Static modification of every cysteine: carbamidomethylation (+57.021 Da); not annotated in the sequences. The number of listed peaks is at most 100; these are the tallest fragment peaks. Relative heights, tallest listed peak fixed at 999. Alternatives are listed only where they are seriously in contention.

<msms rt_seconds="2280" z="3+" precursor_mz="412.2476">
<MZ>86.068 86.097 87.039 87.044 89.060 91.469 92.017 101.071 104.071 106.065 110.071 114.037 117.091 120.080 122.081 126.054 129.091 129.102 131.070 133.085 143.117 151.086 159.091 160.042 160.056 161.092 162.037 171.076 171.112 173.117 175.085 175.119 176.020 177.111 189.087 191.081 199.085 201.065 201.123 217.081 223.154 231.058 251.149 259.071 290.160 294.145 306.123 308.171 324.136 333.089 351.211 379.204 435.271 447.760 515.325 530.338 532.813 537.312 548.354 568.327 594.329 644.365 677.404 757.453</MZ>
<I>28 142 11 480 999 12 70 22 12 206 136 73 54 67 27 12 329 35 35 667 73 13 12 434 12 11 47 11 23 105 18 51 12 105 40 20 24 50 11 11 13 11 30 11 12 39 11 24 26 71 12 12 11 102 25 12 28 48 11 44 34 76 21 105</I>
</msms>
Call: VAGIFPRLSFK, 85%; or none of these, 15%
Elemental formula: C60H95N15O13
Calculated mass: 1233.7234 Da
Precursor mass error: -1.9 ppm
Matched intensity: 10%
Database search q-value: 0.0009
Protein: Putative lipid scramblase CLPTM1 (CLPTM1, O96005)
Precursor neutral mass: 1233.721 Da
Residues whose order the peaks leave open: G3-I4, F5-K11
Explained peaks:
m/z 86.097: immonium L/I
m/z 120.080: immonium F
m/z 129.102: y1-H2O+
m/z 143.117: a2+
m/z 171.112: b2+
m/z 447.760: y7++
m/z 532.813: y9++
m/z 568.327: y10++

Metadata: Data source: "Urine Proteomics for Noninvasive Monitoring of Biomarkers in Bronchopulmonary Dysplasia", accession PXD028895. Taxon: Homo sapiens. Sample details: material: urine; time: within 72 hours of birth; extract: MStern Blotting tryptic digest. Digestion protease: trypsin. Data were collected with HCD fragmentation on Q Exactive.